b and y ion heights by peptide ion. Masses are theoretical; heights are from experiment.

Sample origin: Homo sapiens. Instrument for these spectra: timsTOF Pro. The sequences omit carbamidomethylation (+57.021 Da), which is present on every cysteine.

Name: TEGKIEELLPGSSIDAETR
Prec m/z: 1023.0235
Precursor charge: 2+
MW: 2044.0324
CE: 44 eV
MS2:
476.246, 766 <y4>
529.298, 1000 <b5>
658.341, 636 <b6>
787.383, 439 <b7>
791.389, 561 <y7>
900.467, 112 <b8>
1013.551, 495 <b9>
1032.496, 878 <y10>
1145.580, 664 <y11>
1387.706, 224 <y13>
1516.749, 626 <y14>

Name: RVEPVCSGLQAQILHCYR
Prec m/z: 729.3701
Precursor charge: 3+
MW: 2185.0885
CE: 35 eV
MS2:
385.219, 259 <b3>
443.216, 432 <b8++>
482.272, 352 <b4>
495.253, 508 <y7++>
498.213, 114 <y3>
499.758, 894 <b9++>
530.771, 385 <y8++>
563.787, 585 <b10++>
581.341, 602 <b5>
599.306, 352 <b11++>
635.272, 305 <y4>
663.335, 462 <b12++>
679.854, 640 <y11++>
741.371, 119 <b6>
748.356, 1000 <y5>
776.419, 589 <b14++>
828.403, 331 <b7>
861.440, 576 <y6>
885.425, 297 <b8>
989.499, 352 <y7>
998.509, 513 <b9>
1060.536, 182 <y8>
1126.567, 318 <b10>
1188.594, 432 <y9>

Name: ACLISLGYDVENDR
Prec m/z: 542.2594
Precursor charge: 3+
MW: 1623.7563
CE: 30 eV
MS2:
345.159, 387 <b3>
404.189, 404 <y3>
455.699, 272 <y7++>
458.243, 38 <b4>
533.231, 987 <y4>
545.275, 183 <b5>
632.300, 579 <y5>
658.359, 447 <b6>
697.352, 302 <y12++>
715.381, 264 <b7>
747.327, 1000 <y6>
910.390, 511 <y7>
967.412, 179 <y8>
993.471, 277 <b9>
1080.496, 281 <y9>
1167.528, 153 <y10>
1280.612, 183 <y11>

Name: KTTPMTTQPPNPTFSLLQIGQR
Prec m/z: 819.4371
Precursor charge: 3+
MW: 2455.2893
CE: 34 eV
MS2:
303.178, 289 <y2>
360.199, 285 <y3>
428.250, 128 <b4>
473.283, 459 <y4>
542.279, 519 <b10++>
601.342, 1000 <y5>
630.359, 851 <y11++>
660.339, 294 <b6>
698.350, 459 <b13++>
714.426, 579 <y6>
761.386, 285 <b7>
784.433, 996 <y14++>
815.401, 455 <b15++>
827.510, 302 <y7>
889.445, 506 <b8>
914.542, 417 <y8>
928.485, 192 <b17++>
986.498, 306 <b9>
992.514, 430 <b18++>
1049.056, 426 <b19++>
1061.610, 272 <y9>
1063.557, 392 <y19++>
1162.658, 89 <y10>
1197.593, 208 <b11>

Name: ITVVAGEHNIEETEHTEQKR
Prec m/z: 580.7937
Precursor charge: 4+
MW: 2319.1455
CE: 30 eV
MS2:
303.214, 337 <y2>
431.272, 436 <y3>
464.236, 399 <y7++>
514.760, 687 <y8++>
560.315, 379 <y4>
643.802, 646 <y10++>
661.363, 481 <y5>
700.344, 337 <y11++>
757.366, 342 <y12++>
798.422, 300 <y6>
825.895, 695 <y13++>
918.927, 325 <y15++>
927.464, 152 <y7>
945.447, 350 <b17++>
954.446, 1000 <y16++>
1003.980, 366 <y17++>
1028.512, 144 <y8>
1157.555, 111 <y9>
1286.597, 461 <y10>
1399.681, 132 <y11>

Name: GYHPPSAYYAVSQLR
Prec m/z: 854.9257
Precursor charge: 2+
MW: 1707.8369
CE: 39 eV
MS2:
358.151, 1000 <b3>
639.289, 545 <b6>
673.399, 525 <y6>
836.462, 565 <y7>
1254.648, 818 <y11>
1351.700, 606 <y12>

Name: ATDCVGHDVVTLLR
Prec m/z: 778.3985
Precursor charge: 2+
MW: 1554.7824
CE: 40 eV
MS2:
288.203, 570 <y2>
401.287, 689 <y3>
448.150, 275 <b4>
502.335, 290 <y4>
547.218, 363 <b5>
601.403, 399 <y5>
604.240, 617 <b6>
700.472, 632 <y6>
741.298, 311 <b7>
815.499, 793 <y7>
856.325, 321 <b8>
952.557, 513 <y8>
955.394, 477 <b9>
1009.579, 1000 <y9>
1054.462, 332 <b10>
1108.647, 114 <y10>
1155.510, 290 <b11>
1268.594, 368 <b12>
1268.678, 52 <y11>
1381.678, 420 <b13>

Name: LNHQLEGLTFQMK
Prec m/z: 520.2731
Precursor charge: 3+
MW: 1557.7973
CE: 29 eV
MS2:
278.153, 543 <y2>
365.193, 690 <b3>
368.193, 462 <b6++>
406.212, 440 <y3>
493.252, 842 <b4>
533.784, 674 <y9++>
553.280, 652 <y4>
606.336, 598 <b5>
654.328, 1000 <y5>
666.342, 500 <y11++>
735.378, 310 <b6>
767.412, 179 <y6>
792.400, 359 <b7>
824.433, 217 <y7>
905.484, 337 <b8>
953.476, 522 <y8>
1066.560, 359 <y9>

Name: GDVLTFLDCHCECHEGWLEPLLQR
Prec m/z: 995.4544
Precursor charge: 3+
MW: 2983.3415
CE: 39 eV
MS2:
416.262, 645 <y3>
486.256, 559 <b5>
626.398, 1000 <y5>
633.324, 388 <b6>
689.367, 704 <y11++>
746.408, 460 <b7>
755.441, 132 <y6>
769.383, 585 <y12++>
861.435, 994 <b8>
868.525, 474 <y7>
913.919, 572 <y14++>
937.369, 599 <b15++>
965.879, 579 <b16++>
1062.464, 744 <y16++>
1111.626, 171 <y9>
1119.978, 408 <y17++>
1176.520, 316 <y18++>
1240.668, 434 <y10>
1250.054, 335 <y19++>
1447.598, 415 <b12>

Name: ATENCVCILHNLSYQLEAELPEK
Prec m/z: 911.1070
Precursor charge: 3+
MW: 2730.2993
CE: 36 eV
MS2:
302.135, 491 <b3>
373.208, 514 <y3>
416.178, 318 <b4>
464.753, 547 <y8++>
486.292, 780 <y4>
528.782, 117 <y9++>
576.208, 280 <b5>
599.771, 425 <b10++>
610.314, 804 <y10++>
615.335, 201 <y5>
656.792, 425 <b11++>
675.277, 294 <b6>
686.372, 430 <y6>
710.372, 421 <y12++>
713.334, 477 <b12++>
756.850, 500 <b13++>
815.415, 257 <y7>
835.923, 266 <y14++>
838.382, 1000 <b14++>
892.465, 448 <y15++>
902.411, 598 <b15++>
928.499, 589 <y8>
948.391, 126 <b8>
949.007, 421 <y16++>
958.953, 897 <b16++>
1023.475, 523 <b17++>
1029.022, 771 <y17++>
1056.557, 369 <y9>
1058.993, 388 <b18++>
1061.475, 435 <b9>
1078.556, 444 <y18++>
1123.514, 299 <b19++>
1158.572, 519 <y19++>
1180.057, 332 <b20++>
1215.593, 612 <y20++>
1219.620, 341 <y10>
1280.115, 257 <y21++>
1293.104, 145 <b22++>
1306.652, 383 <y11>
1312.577, 112 <b11>
1425.661, 154 <b12>

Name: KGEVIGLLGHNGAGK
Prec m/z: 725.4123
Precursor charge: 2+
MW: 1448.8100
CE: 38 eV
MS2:
446.236, 727 <y5>
527.319, 682 <b5>
583.295, 409 <y6>
584.340, 827 <b6>
640.316, 482 <y7>
697.424, 527 <b7>
753.400, 827 <y8>
866.484, 736 <y9>
867.530, 500 <b9>
923.506, 773 <y10>
1004.589, 773 <b10>
1036.590, 1000 <y11>
1118.632, 845 <b11>

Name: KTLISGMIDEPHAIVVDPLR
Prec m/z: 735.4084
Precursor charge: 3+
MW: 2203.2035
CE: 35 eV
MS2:
343.234, 399 <b3>
385.256, 1000 <y3>
456.318, 690 <b4>
500.283, 357 <y4>
510.303, 595 <y9++>
558.830, 780 <y10++>
599.351, 440 <y5>
600.372, 500 <b6>
623.351, 643 <y11++>
661.842, 667 <b12++>
697.361, 524 <b13++>
698.420, 554 <y6>
731.412, 333 <b7>
811.504, 643 <y7>
831.438, 607 <y15++>
874.954, 298 <y16++>
882.541, 387 <y8>
910.485, 643 <b17++>
931.496, 631 <y17++>
959.523, 411 <b9>
988.038, 518 <y18++>
1015.553, 661 <b19++>
1019.600, 530 <y9>
1038.562, 399 <y19++>
1088.566, 369 <b10>
1116.652, 792 <y10>
1185.618, 327 <b11>
1473.806, 369 <y13>

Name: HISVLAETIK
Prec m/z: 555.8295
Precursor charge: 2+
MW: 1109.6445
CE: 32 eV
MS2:
251.150, 762 <b2>
361.245, 1000 <y3>
490.287, 203 <y4>
550.335, 524 <b5>
561.324, 623 <y5>
621.372, 644 <b6>
674.408, 350 <y6>
750.414, 364 <b7>
851.462, 608 <b8>
860.509, 958 <y8>
973.593, 594 <y9>